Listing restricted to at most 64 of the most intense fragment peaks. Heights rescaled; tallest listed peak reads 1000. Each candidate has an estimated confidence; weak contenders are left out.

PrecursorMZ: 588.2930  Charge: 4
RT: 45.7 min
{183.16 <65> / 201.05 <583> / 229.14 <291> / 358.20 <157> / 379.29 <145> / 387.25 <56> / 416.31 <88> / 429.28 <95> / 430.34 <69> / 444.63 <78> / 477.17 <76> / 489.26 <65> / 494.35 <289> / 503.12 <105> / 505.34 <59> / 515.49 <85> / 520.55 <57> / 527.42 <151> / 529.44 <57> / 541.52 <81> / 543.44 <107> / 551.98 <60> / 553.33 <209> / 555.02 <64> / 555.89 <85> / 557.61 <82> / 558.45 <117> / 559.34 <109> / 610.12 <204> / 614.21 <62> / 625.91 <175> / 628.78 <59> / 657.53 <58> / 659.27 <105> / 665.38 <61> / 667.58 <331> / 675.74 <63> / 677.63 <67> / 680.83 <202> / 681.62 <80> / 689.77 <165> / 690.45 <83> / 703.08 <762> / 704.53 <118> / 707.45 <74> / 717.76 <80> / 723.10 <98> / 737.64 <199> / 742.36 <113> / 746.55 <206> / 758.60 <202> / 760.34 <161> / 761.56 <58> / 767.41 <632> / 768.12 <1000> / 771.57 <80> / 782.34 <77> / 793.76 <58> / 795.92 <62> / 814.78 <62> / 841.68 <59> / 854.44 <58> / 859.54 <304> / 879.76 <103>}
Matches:
1. TEKGGWTVIQNRQDGSVDFGR [confident, 99%]
PTMs: none; Elemental formula: C100H156N32O34; Theoretical neutral mass: 2349.1462 Da; Precursor error: -1.4 ppm; Bond coverage: 8 of 20; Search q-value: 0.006; Observed mass: 2349.143 Da
What each peak is:
{183.16 <65> n/a / 201.05 <583> n/a / 229.14 <291> n/a / 358.20 <157> n/a / 379.29 <145> y3 / 387.25 <56> n/a / 416.31 <88> b4 / 429.28 <95> n/a / 430.34 <69> n/a / 444.63 <78> n/a / 477.17 <76> n/a / 489.26 <65> n/a / 494.35 <289> y4 / 503.12 <105> n/a / 505.34 <59> n/a / 515.49 <85> n/a / 520.55 <57> n/a / 527.42 <151> n/a / 529.44 <57> n/a / 541.52 <81> n/a / 543.44 <107> n/a / 551.98 <60> n/a / 553.33 <209> n/a / 555.02 <64> n/a / 555.89 <85> n/a / 557.61 <82> n/a / 558.45 <117> n/a / 559.34 <109> n/a / 610.12 <204> n/a / 614.21 <62> n/a / 625.91 <175> y11²⁺ / 628.78 <59> n/a / 657.53 <58> n/a / 659.27 <105> b6 / 665.38 <61> n/a / 667.58 <331> n/a / 675.74 <63> n/a / 677.63 <67> n/a / 680.83 <202> n/a / 681.62 <80> n/a / 689.77 <165> n/a / 690.45 <83> n/a / 703.08 <762> n/a / 704.53 <118> n/a / 707.45 <74> n/a / 717.76 <80> n/a / 723.10 <98> n/a / 737.64 <199> y7 or y13-H2O²⁺ / 742.36 <113> b7-H2O / 746.55 <206> y13²⁺ / 758.60 <202> n/a / 760.34 <161> b7 / 761.56 <58> n/a / 767.41 <632> n/a / 768.12 <1000> n/a / 771.57 <80> n/a / 782.34 <77> n/a / 793.76 <58> n/a / 795.92 <62> y14²⁺ / 814.78 <62> n/a / 841.68 <59> n/a / 854.44 <58> n/a / 859.54 <304> b8 / 879.76 <103> b16²⁺}

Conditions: Taxon: Ovis aries. Digestion: trypsin. These spectra were measured on LTQ Orbitrap Velos. Expect fragment mass errors of up to 0.5 m/z.